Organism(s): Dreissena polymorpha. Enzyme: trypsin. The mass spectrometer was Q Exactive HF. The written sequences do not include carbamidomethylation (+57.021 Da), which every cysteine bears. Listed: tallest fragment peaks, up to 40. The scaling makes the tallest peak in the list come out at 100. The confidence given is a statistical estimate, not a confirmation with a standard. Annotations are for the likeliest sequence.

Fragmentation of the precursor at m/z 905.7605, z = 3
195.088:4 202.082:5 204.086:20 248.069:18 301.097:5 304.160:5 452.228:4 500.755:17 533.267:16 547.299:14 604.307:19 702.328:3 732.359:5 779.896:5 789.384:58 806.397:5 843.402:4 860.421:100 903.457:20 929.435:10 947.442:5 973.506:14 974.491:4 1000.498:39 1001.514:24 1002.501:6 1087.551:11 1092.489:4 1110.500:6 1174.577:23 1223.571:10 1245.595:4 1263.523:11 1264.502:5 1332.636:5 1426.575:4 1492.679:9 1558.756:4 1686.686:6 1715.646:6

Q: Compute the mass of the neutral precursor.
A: The value is 2714.260 Da, the product of (m/z − 1.00728) and 3.

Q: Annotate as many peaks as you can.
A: 304.160: y2; 533.267: y4; 604.307: y5; 732.359: y6; 789.384: y7; 860.421: y8; 973.506: y9; 1087.551: y10; 1174.577: y11; 1245.595: y12; 1332.636: y13; 1492.679: y14; 702.328: b6; 947.442: b9; 1110.500: b10; 1223.571: b11; 843.402: y8-NH3; 929.435: b9-H2O; 1092.489: b10-H2O; 202.082: int SN; 248.069: int CS

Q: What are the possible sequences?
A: SLKEEDTGSYLCSASNIAGQATQER
Conf.: firm

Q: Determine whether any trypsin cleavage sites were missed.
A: 1 missed: after K3.

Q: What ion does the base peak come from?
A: At m/z 860.421 the ion is y8, which denotes the last 8 residues (AGQATQER), charge 1+.

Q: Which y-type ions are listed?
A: y2, y4, y5, y6, y7, y8, y9, y10, y11, y12, y13 and y14.

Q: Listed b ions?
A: b6, b9, b10 and b11.